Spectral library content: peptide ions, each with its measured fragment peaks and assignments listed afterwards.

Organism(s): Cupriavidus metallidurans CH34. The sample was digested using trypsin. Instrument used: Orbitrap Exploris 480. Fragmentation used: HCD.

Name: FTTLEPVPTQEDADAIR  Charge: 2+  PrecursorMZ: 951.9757
169.134 8 int PV-CO
170.092 6
172.088 3
175.119 8 y1
185.094 4
187.145 9 int TL-CO
197.128 5 int PV
213.162 3
215.139 11 int TL
218.096 4
231.112 7 b2-H2O
243.134 8 int LE
246.092 4
298.173 6
314.148 11
332.159 27 b3-H2O
344.186 4
350.173 8 b3
359.239 20 y3
416.184 4
435.261 4
443.189 4
445.239 10 b4-H2O
500.951 3
545.308 12 y5
556.278 5
558.269 11 y10(2+)
566.248 3
569.281 3
622.284 3
738.388 8
786.382 4
787.400 6
789.379 4 y7
917.434 5 y8
1018.484 7 y9
1097.516 4 y10-H2O
1115.531 62 y10
1214.599 5 y11
1311.653 100 y12
1422.667 5 y13-H2O
1440.699 11 y13
1553.742 3
Match probability: 0.99

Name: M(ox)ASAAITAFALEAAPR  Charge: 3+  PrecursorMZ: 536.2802
157.134 12
160.333 11
169.097 100
175.120 26 y1
193.097 24
195.081 11
219.116 12
253.166 16
255.145 21 y2-NH3
260.197 19
270.191 18
272.173 16 y2
316.165 26
322.662 15
330.127 11
343.209 19 y3
358.172 14
414.246 49 y4
442.267 13
448.189 14 b5
476.260 15
509.182 15
543.286 56 y5
602.266 14
620.262 13
645.291 23
656.375 47 y6
716.329 20
727.403 32 y7
738.360 14
757.408 50
758.383 11
785.402 14
813.395 12
874.480 19 y8
904.477 68
957.522 13
975.512 74
Match probability: 0.99